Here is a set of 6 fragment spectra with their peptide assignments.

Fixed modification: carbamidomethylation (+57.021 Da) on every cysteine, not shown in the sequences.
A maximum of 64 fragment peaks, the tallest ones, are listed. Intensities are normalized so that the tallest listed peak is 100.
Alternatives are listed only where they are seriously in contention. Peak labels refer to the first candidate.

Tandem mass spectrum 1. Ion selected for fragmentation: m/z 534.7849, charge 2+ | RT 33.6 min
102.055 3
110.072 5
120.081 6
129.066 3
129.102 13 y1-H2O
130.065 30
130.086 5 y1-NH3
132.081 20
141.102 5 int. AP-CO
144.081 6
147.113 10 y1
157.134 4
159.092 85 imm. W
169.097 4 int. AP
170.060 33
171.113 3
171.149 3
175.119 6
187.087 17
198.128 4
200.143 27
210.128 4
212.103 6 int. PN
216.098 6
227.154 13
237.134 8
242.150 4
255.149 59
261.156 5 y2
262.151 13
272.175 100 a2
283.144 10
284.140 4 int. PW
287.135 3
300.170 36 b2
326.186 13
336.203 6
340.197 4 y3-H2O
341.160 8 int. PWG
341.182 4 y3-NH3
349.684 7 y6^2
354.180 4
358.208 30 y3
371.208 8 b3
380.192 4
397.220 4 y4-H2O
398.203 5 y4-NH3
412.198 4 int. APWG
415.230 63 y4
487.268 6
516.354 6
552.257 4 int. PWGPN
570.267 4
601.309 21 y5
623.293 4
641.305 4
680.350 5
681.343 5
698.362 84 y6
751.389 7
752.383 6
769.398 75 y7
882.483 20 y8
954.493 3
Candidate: WLAPWGPNK 99%
Modifications: none; Measured neutral mass: 1067.555 Da

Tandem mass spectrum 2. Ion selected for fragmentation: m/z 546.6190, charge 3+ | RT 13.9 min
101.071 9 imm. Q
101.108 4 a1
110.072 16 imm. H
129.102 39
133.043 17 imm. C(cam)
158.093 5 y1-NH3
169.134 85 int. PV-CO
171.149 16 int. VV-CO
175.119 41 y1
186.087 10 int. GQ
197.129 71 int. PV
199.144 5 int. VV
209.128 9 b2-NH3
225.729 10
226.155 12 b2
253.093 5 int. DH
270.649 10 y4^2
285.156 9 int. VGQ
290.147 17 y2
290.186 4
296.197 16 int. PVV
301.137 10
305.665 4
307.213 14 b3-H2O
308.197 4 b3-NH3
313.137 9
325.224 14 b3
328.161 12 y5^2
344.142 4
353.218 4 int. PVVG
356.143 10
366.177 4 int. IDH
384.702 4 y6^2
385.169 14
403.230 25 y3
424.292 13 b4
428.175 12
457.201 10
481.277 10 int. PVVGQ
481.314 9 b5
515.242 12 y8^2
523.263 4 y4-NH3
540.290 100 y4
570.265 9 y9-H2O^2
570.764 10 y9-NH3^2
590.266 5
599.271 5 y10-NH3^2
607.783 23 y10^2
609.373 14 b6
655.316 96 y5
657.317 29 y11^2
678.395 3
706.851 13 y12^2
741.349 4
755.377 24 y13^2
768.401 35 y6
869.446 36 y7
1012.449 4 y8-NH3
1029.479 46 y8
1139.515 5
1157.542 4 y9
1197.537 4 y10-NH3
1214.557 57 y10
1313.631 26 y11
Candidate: KPVVGQCTIDHLDR 99%
Modifications: only the fixed ones; Measured neutral mass: 1636.835 Da

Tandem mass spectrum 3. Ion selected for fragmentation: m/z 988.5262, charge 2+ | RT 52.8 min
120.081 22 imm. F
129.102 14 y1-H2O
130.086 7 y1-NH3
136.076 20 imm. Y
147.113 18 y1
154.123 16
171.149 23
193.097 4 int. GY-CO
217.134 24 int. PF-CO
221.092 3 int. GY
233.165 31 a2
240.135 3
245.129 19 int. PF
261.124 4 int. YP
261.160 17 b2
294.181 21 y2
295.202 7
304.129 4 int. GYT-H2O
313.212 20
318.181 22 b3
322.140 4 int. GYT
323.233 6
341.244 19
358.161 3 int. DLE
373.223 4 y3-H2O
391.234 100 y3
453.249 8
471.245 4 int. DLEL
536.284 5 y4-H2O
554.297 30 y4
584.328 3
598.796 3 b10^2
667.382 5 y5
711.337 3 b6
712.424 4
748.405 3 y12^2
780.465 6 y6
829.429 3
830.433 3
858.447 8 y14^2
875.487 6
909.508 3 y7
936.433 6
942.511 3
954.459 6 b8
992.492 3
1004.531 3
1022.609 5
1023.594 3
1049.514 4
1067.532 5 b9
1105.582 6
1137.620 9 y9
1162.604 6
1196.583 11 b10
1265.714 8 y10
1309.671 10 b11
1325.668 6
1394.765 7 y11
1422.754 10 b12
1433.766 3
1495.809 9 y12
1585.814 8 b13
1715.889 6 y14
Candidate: FLGYTEKDLELLYPFK 99%
Modifications: none; Measured neutral mass: 1975.038 Da

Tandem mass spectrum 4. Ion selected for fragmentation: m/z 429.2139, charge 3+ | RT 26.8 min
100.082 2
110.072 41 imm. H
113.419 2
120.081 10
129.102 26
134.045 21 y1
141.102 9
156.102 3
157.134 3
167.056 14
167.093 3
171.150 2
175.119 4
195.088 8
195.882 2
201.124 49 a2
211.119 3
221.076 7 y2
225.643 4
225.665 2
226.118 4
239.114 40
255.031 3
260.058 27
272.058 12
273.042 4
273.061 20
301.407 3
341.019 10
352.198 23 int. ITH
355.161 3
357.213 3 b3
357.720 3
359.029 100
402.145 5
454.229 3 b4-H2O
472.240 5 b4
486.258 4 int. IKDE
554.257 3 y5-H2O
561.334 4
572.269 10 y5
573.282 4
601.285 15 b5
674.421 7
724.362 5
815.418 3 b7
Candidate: DIKDEITHISD 99%
Modifications: none; Measured neutral mass: 1284.620 Da

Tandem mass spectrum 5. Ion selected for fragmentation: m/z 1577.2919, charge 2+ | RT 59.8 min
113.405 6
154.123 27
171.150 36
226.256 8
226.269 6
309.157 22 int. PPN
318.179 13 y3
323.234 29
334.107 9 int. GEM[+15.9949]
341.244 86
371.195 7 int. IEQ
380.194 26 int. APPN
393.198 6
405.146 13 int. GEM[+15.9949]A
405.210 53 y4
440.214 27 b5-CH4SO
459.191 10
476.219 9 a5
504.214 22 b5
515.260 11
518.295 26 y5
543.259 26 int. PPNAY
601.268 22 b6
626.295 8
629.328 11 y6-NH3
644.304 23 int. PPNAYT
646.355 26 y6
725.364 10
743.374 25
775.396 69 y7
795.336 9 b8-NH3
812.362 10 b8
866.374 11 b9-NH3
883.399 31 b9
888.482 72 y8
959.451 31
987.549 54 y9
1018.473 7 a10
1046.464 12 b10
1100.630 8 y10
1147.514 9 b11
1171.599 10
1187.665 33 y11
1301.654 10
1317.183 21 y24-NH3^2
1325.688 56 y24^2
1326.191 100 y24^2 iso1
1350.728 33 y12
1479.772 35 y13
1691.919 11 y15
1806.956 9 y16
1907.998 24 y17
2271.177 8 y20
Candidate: VGEM[+15.9949]APPNAYTVTDLVEYSIVIEQLSNGK 99%
Modifications: oxidation on M4; Measured neutral mass: 3152.569 Da

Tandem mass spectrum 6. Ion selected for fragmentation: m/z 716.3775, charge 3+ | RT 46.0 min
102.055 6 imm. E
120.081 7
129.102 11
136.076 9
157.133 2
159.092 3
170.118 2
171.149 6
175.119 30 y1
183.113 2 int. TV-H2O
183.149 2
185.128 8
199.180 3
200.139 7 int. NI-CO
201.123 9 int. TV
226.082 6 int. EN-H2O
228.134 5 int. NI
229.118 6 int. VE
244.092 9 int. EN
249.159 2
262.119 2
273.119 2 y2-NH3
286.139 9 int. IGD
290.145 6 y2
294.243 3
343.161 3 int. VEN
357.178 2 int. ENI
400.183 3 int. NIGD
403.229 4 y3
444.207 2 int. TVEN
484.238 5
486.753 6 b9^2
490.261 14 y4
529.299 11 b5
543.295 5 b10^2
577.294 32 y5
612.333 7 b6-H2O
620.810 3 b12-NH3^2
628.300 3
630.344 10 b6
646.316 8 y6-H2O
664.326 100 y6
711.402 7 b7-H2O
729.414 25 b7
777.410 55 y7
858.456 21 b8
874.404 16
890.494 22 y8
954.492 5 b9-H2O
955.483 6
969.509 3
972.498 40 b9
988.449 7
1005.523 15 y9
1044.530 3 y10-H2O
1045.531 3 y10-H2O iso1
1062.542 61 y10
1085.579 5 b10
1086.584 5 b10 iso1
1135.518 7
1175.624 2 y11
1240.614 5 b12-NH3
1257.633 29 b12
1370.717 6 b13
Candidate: KVETATVENIGDLLSSSIDR 99%
Modifications: none; Measured neutral mass: 2146.111 Da

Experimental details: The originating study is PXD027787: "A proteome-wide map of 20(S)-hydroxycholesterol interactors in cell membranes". The sample is from Mus musculus. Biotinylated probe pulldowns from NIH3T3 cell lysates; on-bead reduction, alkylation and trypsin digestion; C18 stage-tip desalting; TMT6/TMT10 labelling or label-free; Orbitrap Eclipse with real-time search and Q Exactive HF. Sample details: strain: NIH3T3; material: cell lysate; extract: biotinylated 20(S)-hydroxycholesterol probe pulldown. The digest was prepared with trypsin. Fragmentation mode: HCD.